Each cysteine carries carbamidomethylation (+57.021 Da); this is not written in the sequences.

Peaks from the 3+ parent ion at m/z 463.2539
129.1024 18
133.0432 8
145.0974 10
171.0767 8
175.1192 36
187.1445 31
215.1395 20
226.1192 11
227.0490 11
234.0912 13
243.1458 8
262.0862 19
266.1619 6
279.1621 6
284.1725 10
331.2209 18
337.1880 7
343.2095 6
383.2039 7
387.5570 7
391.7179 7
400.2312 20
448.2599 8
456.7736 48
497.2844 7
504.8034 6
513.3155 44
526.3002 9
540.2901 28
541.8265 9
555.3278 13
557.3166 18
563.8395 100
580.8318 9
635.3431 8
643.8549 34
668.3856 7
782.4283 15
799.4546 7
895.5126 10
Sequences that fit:
  TCTLLNKPERR (confident, 99%)
PTMs: only the fixed ones
Formula: C57H102N20O18S
Calculated monoisotopic mass: 1386.7402 Da
Matched intensity: 82%
Cleavages seen: 9 of 10
Protein match: Hypoxanthine phosphoribosyltransferase (hpt, D5RFY7)
Assignments: imm(C(cam)) (133.04) | y1+ (175.12) | int TL-CO (187.14) | int TL (215.14) | a2+ (234.09) | int NK (243.15) | b2+ (262.09) | y4++ (279.16) | y2+ (331.22) | y5++ (343.21) | int PER (383.20) | y6-NH3++ (391.72) | y6++ (400.23) | y7-NH3++ (448.26) | y7++ (456.77) | y8-NH3++ (504.80) | y8++ (513.32) | y4-NH3+ (540.29) | y9-NH3++ (555.33) | y4+ (557.32) | y9++ (563.84) | y10-NH3++ (635.34) | y10++ (643.85) | y5-NH3+ (668.39) | y6-NH3+ (782.43) | y6+ (799.45) | y7-NH3+ (895.51)

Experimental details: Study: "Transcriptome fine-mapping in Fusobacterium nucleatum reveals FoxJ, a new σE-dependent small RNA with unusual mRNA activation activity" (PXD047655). The sample was sourced from Fusobacterium nucleatum subsp. nucleatum ATCC 23726. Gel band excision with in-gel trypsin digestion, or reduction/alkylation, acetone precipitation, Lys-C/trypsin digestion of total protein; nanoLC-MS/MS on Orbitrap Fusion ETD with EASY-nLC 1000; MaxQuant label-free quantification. Conditions of this sample: strain: ATCC 23726; material: cells; genome: NZ_CP028109.1. Digestion was done with trypsin. Mass spectrometer: Orbitrap Fusion. Fragmentation method: HCD.